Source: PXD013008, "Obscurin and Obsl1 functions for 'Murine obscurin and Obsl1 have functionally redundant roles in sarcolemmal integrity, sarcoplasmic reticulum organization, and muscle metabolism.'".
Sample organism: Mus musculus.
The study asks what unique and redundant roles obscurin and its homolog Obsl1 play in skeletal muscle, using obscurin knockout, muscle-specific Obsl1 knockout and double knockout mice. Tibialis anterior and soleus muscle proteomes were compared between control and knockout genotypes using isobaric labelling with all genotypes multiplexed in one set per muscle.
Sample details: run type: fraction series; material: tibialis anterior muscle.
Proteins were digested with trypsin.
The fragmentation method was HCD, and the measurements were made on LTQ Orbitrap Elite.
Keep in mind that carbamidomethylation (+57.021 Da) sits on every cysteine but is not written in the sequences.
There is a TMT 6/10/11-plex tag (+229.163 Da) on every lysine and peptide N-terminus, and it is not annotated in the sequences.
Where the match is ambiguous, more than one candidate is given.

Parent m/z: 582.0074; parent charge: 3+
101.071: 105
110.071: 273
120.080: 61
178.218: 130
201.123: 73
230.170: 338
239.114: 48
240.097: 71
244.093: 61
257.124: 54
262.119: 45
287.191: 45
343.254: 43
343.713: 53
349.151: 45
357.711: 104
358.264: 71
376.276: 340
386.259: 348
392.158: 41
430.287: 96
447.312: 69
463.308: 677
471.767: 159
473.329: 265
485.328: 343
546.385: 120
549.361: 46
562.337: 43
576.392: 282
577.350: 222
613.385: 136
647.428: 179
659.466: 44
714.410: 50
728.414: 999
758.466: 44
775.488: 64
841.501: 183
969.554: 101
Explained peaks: 376.276 -> y1 +K | 473.329 -> y2 +P | 343.254 -> b1 +L | 430.287 -> b2 +S | 577.350 -> b3 +F | 714.410 -> b4 +H | 357.711 -> b4++ | 471.767 -> b6++ +LD | 358.264 -> y1-H2O | 549.361 -> a3 | 110.071 -> H immonium | 120.080 -> F immonium | 230.170 -> whole tag
Sequence: LSFHLDVTEPK - confident
Mods: only the fixed ones | Formula: C75[13C]8H132N16[15N]2O22 | Monoisotopic mass: 1742.9973 Da | Precursor error: +1.8 ppm | Matched intensity: 32% | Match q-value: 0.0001 | Precursor neutral mass: 1743.000 Da | Residues the ladder does not order: L5-D6, V7-E9
Another precursor seems to contribute: GVVQDLQQAISK, 3+, precursor 582.02. Ions: 386.259 -> b2 | 463.308 -> y2 | 485.328 -> b3 | 576.392 -> y3 | 613.385 -> b4 | 647.428 -> y4 | 728.414 -> b5 | 775.488 -> y5 | 841.501 -> b6 | 969.554 -> b7